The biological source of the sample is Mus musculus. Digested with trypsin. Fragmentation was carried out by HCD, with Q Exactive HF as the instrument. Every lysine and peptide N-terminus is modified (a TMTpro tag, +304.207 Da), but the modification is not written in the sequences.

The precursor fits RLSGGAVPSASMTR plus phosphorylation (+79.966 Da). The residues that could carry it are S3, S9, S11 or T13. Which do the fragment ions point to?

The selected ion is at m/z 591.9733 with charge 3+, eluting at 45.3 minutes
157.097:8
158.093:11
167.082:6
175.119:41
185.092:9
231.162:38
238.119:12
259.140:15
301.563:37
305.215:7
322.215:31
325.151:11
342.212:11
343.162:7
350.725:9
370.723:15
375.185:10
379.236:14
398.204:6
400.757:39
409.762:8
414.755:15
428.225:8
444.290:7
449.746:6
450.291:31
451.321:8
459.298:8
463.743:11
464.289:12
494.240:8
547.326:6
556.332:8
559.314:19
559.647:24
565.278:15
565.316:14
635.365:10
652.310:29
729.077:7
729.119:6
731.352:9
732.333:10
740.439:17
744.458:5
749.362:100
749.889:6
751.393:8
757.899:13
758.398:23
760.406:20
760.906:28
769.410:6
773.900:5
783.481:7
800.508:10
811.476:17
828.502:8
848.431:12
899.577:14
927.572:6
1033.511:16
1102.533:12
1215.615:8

Looking at y6 at 652.310, y7 at 749.362 and y11 at 1033.511, the match is with S3, not with S9. There is a fit between y6 at 652.310, y7 at 749.362 and y11 at 1033.511 and S3, and none between y6 at 652.310, y7 at 749.362 and y11 at 1033.511 and S11. On the basis of y6 at 652.310, y7 at 749.362 and y11 at 1033.511, the site that fits is S3, not T13. With the modification at S3, the peptide reads RLS[Phospho]GGAVPSASMTR.

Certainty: high, 99%
Fragment annotation: internal-PS-CO 157.10, y1-NH3 158.09, internal-PS-H2O 167.08, y1 175.12, internal-PS 185.09, b1 2+ 231.16, y2-NH3 259.14, cleaved tag 305.22, b3-H3PO4 2+ 322.22, internal-PSAS 343.16, b4-H3PO4 2+ 350.73, y7 2+ 375.19, b5-H3PO4 2+ 379.24, b6-H3PO4 2+ 414.76, b5 2+ 428.23, b6 2+ 463.74, b7-H3PO4 2+ 464.29, y4 494.24, b9-H3PO4 2+ 556.33, p-H3PO4 3+ 559.31, p-H3PO4 3+ M+1 559.65, y5 565.28, b11-H3PO4 2+ 635.37, y6 652.31, y7-H2O 731.35, y7-NH3 732.33, y7 749.36, b6-H3PO4 828.50, y8 848.43, b7-H3PO4 927.57, y11 1033.51, y12-H3PO4 1102.53, y13-H3PO4 1215.62